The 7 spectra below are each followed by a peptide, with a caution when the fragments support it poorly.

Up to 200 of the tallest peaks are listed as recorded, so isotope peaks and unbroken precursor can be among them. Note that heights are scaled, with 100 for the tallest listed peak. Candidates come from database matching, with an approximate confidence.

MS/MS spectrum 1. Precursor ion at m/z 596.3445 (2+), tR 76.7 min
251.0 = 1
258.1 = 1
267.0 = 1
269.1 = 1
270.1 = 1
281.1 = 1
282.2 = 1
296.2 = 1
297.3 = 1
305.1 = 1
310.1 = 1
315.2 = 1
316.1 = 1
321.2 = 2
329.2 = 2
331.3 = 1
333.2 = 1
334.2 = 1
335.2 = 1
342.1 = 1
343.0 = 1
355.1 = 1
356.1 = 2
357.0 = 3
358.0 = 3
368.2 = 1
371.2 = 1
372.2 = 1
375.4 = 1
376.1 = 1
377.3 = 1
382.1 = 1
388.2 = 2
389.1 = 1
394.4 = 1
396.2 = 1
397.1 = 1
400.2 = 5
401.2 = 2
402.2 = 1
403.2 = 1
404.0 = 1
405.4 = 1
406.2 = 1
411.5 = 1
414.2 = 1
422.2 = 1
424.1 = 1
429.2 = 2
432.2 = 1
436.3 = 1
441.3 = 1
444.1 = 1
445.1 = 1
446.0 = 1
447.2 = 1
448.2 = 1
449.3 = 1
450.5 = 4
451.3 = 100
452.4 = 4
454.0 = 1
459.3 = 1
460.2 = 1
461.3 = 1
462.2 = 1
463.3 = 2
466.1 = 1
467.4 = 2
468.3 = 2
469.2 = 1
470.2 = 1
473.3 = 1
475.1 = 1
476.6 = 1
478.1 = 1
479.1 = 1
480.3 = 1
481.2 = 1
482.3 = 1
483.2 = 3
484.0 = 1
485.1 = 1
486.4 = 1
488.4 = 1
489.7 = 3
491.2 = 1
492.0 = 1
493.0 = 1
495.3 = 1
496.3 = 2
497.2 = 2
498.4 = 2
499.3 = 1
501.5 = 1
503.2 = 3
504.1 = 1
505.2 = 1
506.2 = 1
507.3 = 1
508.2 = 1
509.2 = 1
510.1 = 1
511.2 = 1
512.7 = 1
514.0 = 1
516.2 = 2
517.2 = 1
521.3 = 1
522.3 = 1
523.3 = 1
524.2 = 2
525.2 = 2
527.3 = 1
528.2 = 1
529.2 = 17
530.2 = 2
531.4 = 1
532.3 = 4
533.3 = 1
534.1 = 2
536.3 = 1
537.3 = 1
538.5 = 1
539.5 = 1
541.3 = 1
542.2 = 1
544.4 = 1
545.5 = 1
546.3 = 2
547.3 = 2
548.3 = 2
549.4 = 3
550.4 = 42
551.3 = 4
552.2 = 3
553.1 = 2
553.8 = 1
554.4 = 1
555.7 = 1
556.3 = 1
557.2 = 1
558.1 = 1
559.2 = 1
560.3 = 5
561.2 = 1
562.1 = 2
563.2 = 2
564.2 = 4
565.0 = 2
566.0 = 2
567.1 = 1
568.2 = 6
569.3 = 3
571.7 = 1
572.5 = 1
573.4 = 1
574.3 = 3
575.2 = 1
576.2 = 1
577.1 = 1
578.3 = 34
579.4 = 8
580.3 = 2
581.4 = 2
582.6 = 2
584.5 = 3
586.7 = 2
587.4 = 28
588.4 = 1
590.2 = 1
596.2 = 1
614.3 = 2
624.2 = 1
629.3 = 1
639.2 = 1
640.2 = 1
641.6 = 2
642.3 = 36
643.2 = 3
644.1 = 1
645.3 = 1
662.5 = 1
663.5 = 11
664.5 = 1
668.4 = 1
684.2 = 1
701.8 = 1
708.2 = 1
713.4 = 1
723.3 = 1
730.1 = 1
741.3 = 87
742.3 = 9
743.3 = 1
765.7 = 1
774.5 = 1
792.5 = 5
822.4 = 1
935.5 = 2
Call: unknown

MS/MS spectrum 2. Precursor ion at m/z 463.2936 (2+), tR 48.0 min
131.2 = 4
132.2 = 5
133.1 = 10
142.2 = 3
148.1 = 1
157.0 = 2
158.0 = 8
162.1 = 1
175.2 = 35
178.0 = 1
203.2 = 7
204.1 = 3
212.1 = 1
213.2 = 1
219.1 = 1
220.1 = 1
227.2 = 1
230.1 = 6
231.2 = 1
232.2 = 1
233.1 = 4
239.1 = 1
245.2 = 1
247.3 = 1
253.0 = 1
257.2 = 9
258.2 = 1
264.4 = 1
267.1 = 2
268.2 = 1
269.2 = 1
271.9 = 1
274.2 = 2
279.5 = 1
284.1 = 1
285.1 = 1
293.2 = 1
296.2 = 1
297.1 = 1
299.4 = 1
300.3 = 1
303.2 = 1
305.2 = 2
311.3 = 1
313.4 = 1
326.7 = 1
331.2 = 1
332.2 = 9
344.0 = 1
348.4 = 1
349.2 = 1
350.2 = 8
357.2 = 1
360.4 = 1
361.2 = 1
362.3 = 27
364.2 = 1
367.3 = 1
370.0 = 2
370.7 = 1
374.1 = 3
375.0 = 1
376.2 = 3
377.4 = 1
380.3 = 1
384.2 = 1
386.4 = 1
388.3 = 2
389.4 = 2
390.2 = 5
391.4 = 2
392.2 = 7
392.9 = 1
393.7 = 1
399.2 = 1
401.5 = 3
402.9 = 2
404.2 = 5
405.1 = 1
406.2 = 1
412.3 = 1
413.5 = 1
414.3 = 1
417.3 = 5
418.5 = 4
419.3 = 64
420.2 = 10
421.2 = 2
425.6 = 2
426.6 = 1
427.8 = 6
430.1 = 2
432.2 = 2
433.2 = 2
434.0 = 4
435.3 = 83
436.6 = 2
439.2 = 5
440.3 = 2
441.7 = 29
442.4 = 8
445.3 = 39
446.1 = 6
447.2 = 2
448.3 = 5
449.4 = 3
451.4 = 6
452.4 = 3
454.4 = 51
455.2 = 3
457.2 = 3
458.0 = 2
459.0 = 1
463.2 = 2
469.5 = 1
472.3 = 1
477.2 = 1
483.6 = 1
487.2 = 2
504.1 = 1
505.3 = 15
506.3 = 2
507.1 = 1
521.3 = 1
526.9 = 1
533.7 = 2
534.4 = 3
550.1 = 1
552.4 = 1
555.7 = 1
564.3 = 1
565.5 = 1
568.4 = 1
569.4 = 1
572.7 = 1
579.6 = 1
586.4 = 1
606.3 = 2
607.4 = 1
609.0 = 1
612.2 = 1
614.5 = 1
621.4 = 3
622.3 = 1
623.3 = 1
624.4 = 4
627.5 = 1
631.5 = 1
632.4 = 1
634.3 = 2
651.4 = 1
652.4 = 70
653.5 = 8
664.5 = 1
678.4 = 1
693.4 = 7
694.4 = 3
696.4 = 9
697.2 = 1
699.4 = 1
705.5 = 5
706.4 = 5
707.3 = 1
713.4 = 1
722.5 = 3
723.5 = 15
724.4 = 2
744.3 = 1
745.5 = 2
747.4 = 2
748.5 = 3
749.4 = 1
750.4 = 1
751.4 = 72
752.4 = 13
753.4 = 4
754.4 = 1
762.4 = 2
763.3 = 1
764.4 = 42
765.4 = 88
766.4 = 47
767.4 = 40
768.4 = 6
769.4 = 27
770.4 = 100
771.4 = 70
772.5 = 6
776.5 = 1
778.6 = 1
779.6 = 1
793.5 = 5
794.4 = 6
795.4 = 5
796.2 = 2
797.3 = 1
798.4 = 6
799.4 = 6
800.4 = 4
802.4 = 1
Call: none found

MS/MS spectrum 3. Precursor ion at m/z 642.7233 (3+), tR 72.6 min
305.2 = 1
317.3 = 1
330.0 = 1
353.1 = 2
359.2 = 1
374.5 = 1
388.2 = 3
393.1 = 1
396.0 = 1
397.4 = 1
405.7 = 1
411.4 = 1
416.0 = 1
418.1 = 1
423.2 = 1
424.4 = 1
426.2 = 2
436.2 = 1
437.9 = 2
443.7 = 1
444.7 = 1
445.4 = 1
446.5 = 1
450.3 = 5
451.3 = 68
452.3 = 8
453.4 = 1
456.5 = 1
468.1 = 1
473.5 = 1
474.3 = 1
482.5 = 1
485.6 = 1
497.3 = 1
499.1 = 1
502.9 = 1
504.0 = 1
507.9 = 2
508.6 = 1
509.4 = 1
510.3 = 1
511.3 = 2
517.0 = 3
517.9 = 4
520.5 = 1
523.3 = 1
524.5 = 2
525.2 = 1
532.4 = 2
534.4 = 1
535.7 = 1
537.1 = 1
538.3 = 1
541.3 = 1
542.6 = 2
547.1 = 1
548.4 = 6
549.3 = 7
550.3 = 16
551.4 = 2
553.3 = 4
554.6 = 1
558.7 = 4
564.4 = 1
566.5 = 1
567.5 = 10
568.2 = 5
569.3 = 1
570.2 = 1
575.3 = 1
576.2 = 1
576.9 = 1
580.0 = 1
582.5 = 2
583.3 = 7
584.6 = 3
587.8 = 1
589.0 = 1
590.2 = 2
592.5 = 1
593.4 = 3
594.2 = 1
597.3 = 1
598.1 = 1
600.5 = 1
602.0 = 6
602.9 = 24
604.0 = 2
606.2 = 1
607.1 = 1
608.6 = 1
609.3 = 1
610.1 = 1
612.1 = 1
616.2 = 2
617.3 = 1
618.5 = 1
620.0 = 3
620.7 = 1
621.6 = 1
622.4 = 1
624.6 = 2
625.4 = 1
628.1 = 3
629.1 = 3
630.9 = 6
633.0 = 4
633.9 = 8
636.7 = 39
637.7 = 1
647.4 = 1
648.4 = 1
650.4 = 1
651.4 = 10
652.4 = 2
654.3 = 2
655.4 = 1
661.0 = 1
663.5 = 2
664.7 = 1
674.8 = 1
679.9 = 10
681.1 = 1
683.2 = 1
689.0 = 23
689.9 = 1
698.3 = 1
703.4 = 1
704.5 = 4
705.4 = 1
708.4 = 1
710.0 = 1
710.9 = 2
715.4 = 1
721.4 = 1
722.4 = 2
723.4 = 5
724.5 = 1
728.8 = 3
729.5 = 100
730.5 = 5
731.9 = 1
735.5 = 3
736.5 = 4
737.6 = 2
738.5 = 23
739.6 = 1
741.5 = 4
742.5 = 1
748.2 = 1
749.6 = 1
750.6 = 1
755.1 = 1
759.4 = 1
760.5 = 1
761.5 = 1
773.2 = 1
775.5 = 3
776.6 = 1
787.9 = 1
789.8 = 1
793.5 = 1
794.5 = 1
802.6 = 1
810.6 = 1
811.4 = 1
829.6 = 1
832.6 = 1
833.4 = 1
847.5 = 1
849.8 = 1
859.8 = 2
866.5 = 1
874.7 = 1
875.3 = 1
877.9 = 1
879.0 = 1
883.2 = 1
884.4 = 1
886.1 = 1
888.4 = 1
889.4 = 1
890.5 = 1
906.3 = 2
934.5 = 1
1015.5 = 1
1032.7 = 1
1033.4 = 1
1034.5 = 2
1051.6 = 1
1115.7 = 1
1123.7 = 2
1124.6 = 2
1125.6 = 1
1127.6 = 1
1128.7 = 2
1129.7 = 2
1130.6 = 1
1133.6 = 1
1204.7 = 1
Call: [TMTpro]-TTFSPPVVAATVK[TMTpro] - 99%
Bond coverage: 7 of 12
Protein match: Rap1 GTPase-activating protein 2 (RAP1GAP2, Q684P5)
Taxon: Homo sapiens
Interpreted peaks:
y1 451.3
y1 isotope 452.3
b7++ 517.9
y2 550.3
y2 isotope 551.4
b8++ 567.5
y9++ 593.4
b9++ 602.9
y3 651.4
y3 isotope 652.4
b11-H2O++ 679.9
b11++ 689.0
y4-H2O 704.5
y4-H2O isotope 705.4
y4 722.4
b4-H2O 723.4
b4-H2O isotope 724.5
b12-H2O++ 729.5
b12++ 738.5
b4 741.5
b4 isotope 742.5
y5-H2O 775.5
y5-H2O isotope 776.6

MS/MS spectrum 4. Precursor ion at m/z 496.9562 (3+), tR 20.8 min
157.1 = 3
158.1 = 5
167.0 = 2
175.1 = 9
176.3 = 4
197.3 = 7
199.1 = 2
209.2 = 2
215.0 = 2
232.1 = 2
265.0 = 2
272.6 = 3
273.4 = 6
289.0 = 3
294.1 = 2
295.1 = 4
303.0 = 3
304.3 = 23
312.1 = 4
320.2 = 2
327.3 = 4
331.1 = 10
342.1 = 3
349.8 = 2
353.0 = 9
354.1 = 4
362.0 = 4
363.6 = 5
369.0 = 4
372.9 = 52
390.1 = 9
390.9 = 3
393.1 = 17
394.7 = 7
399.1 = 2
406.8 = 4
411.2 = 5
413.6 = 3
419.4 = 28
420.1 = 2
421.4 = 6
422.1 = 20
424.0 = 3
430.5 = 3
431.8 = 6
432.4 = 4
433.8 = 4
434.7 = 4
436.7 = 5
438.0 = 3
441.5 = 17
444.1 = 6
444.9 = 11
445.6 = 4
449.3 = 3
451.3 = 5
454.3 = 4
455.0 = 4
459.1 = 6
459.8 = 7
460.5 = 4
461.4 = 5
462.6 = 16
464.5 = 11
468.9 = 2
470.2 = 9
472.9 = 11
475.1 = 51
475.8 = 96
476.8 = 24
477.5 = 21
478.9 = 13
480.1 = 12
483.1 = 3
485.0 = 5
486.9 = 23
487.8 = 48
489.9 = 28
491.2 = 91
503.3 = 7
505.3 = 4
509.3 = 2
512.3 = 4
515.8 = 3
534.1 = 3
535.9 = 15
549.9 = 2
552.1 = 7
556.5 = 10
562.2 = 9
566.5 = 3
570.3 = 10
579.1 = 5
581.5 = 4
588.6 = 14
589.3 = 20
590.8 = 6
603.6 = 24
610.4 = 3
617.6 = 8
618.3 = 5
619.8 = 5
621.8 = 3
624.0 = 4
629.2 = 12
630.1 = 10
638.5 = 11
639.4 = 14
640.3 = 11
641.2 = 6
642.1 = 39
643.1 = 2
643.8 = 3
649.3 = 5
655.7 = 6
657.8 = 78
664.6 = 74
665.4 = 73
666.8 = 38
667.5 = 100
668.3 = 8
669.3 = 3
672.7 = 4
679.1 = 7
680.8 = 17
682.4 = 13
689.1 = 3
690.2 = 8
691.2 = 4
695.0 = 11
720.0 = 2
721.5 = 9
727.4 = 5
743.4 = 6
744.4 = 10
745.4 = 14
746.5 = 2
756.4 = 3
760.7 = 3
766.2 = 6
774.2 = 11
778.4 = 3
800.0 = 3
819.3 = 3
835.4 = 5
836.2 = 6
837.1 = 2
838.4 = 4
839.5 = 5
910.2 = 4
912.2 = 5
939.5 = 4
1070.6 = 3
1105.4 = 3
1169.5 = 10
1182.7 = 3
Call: [TMTpro]-NPNDK[TMTpro]HR - 85%
Bond coverage: 4 of 6
Protein match: Myocardin-related transcription factor B (MRTFB, Q9ULH7)
Taxon: Homo sapiens
Interpreted peaks:
y1 175.1
y2 312.1
y3++ or b4++ 372.9
b1 419.4
precursor-H2O+++ 491.2
y6++ 535.9
b5++ 589.3
b6++ 657.8
y3 744.4
b4 745.4
b4 isotope 746.5
y6 1070.6

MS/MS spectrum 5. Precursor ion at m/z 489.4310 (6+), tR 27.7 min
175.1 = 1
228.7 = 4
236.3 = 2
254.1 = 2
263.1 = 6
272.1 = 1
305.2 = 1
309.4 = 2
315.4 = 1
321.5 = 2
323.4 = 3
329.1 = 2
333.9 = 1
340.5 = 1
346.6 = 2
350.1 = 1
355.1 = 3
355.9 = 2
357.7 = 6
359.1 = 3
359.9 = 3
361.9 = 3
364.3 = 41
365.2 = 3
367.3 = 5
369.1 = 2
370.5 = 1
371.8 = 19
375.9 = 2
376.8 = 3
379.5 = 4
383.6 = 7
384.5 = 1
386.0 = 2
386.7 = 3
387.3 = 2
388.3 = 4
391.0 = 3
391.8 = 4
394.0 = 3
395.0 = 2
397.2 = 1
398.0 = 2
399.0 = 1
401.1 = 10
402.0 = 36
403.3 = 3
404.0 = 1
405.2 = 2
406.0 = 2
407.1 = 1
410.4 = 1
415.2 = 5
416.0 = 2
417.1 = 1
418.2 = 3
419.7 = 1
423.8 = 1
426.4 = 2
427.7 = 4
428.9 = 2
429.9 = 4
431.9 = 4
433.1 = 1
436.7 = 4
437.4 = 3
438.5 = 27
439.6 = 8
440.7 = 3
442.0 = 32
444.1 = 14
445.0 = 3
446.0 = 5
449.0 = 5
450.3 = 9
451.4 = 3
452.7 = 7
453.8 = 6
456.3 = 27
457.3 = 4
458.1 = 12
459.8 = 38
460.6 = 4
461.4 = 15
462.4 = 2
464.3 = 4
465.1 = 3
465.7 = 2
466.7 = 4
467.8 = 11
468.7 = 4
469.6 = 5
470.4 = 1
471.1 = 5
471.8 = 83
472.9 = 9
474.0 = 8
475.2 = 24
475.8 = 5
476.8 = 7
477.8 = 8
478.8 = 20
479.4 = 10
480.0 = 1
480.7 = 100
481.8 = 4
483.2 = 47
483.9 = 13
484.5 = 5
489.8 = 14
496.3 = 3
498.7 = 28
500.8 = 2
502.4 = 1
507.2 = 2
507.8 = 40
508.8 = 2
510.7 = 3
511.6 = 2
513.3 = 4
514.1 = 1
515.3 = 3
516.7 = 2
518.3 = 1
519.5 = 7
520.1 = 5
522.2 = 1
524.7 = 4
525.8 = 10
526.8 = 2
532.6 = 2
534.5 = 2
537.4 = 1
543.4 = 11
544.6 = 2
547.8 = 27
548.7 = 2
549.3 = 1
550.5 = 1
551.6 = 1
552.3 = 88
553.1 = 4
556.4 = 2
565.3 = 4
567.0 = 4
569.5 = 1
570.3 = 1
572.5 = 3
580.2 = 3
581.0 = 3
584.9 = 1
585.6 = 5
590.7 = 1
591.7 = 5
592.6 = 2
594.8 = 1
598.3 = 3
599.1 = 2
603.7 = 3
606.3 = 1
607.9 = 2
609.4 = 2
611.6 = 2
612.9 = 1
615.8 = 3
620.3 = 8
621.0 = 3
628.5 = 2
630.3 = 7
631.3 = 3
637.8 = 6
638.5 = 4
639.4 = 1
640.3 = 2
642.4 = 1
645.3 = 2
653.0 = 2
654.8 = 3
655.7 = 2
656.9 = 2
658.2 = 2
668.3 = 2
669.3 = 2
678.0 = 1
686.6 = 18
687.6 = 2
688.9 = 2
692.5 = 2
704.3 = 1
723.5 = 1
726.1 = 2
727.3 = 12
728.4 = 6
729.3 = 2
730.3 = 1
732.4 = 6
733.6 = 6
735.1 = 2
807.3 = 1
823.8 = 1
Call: [TMTpro]-SGAHGGRPGSAHSPPDK[TMTpro]PSSPSPR - 60%
Interpreted peaks:
a1 364.3
y4 456.3
y4 isotope 457.3
b12+++ 459.8
y5 543.4
y10++ 686.6
y7 727.3
y7 isotope 728.4

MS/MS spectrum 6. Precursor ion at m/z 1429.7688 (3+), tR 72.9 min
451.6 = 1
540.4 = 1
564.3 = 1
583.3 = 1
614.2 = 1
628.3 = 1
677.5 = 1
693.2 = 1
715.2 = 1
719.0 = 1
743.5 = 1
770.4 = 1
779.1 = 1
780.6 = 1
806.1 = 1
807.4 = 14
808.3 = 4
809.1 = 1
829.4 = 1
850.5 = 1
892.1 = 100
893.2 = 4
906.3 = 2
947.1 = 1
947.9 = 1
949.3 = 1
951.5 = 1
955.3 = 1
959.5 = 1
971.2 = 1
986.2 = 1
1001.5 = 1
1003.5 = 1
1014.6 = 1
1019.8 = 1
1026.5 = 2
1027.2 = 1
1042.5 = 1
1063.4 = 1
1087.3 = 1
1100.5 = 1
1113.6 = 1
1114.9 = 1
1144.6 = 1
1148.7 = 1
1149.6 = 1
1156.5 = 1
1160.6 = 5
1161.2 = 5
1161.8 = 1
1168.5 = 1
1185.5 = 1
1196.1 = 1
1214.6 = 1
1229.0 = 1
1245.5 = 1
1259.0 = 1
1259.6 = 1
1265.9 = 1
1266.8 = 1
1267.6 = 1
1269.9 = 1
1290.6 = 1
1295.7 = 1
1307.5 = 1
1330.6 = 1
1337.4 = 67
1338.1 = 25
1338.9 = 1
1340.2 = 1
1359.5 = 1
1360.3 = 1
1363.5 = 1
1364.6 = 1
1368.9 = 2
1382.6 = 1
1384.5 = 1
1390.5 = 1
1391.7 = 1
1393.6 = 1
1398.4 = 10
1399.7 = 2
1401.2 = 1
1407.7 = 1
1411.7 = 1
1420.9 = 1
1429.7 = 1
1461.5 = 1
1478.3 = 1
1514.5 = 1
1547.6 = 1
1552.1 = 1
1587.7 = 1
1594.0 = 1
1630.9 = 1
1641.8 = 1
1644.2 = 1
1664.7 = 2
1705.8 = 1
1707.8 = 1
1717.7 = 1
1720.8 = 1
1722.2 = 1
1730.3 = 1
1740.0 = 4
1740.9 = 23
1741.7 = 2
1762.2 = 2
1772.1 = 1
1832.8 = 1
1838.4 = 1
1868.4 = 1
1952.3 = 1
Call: no reliable match

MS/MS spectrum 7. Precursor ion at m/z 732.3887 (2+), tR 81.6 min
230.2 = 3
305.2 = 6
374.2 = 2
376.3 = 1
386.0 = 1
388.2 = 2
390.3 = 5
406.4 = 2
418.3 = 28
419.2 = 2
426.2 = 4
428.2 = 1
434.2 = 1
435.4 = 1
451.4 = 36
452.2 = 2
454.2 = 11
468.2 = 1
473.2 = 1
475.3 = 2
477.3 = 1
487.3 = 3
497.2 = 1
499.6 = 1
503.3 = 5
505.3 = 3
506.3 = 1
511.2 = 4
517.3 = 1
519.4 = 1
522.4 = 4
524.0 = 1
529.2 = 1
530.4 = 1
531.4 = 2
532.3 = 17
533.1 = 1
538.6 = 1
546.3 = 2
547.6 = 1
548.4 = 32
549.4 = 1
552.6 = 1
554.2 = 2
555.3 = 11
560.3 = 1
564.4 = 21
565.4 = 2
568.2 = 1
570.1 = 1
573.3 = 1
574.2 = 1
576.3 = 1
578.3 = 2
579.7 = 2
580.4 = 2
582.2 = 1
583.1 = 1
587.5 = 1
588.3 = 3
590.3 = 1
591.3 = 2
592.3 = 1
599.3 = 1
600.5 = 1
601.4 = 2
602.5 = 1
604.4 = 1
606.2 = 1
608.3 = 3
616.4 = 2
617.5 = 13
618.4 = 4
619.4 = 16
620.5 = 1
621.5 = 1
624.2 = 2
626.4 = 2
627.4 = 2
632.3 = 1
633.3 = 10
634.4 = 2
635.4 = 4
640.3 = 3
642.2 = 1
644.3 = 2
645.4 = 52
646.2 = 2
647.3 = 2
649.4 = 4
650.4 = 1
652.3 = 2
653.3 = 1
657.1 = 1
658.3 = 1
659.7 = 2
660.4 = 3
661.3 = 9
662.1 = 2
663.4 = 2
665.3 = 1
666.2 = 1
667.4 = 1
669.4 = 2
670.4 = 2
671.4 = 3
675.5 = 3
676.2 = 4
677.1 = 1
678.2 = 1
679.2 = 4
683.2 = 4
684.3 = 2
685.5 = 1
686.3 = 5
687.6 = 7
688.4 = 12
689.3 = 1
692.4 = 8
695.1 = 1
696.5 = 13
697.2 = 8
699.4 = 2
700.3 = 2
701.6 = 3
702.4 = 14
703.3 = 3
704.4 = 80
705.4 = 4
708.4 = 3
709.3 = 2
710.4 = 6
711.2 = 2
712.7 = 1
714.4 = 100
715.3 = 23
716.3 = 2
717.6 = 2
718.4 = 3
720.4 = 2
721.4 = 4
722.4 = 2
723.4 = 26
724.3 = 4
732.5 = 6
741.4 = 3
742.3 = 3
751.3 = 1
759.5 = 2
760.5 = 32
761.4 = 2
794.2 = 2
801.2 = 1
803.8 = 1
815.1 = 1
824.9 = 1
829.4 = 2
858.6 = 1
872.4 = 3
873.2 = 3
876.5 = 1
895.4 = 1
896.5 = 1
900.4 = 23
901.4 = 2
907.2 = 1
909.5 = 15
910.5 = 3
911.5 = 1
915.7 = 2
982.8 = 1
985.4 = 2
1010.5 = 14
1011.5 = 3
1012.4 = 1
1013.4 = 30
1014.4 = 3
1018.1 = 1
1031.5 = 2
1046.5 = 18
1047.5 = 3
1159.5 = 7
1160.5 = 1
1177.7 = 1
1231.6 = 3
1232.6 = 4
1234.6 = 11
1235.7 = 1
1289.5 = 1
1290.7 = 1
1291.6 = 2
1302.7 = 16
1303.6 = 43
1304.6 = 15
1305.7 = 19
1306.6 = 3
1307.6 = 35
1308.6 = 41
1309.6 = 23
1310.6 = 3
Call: [TMTpro]-C[Methylthio]TC[Methylthio]PVLK[TMTpro] - 85%
Bond coverage: 6 of 6
Protein match: Chromodomain-helicase-DNA-binding protein 3 (CHD3, Q12873)
Taxon: Homo sapiens
Interpreted peaks:
a1 426.2
y1 451.4
y1 isotope 452.2
b1 454.2
b2 555.3
y2 564.4
y2 isotope 565.4
y3-H2O 645.4
y3 663.4
a3 676.2
b3-H2O 686.3
b3 704.4
b3 isotope 705.4
precursor-H2O++ 723.4
y4 760.5
y4 isotope 761.4
a5 872.4
b5 900.4
b5 isotope 901.4
y5 909.5
y5 isotope 910.5
a6 985.4
y6 1010.5
y6 isotope 1011.5
b6 1013.4
b6 isotope 1014.4

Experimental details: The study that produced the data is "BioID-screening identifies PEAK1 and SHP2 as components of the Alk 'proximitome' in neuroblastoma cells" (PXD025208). Organism of origin: Homo sapiens. Conditions of this sample: strain: neuroblastoma cell line expressing inducible ALK-BirA*; material: cells; extract: streptavidin pull-down of biotinylated proteins. Proteins were digested with trypsin. Spectra were acquired by CID fragmentation; the instrument was Orbitrap Fusion Lumos. Fragment tolerance: 0.5 m/z.